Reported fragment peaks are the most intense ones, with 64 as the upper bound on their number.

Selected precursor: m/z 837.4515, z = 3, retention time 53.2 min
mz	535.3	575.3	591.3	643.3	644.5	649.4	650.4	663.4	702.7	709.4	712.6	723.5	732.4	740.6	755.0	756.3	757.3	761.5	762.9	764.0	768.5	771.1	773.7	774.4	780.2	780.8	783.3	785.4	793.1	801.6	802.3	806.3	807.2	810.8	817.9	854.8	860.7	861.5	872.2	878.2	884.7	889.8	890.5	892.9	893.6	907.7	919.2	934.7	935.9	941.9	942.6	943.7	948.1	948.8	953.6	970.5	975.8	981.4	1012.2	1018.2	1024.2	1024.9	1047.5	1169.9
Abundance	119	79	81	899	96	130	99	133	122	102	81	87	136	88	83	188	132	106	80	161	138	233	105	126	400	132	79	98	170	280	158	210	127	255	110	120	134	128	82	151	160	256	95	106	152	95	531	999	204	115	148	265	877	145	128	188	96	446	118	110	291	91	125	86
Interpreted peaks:
643.3 → y7
756.3 → y8 +I
1047.5 → y10 +YQ
771.1 → y15++
941.9 → y18++ +ENV
970.5 → b9
732.4 → b14++
934.7 → b17++ +YQI
Possible sequences:
#1 QETAVVENVPILGLYQIPAEGGGR 90%
Modified residues: none
Formula: C111H180N30O36
Calculated monoisotopic mass: 2509.3177 Da
Backbone bonds with an ion: 5 of 23
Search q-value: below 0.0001
Residues the ladder does not order: Q1-V6, E7-V9, P10-L14, Y15-Q16, P18-R24

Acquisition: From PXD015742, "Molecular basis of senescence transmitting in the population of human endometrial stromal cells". In terms of species, the sample is from Homo sapiens. Experimental condition: strain: endometrial stromal cells from menstrual blood; material: conditioned medium (secretome); treatment: untreated (young control); medium: serum-free DMEM/F12, 16 h conditioning. For digestion, trypsin was used. Note that the instrument was LTQ Orbitrap Velos. Expect fragment mass errors of up to 0.5 m/z.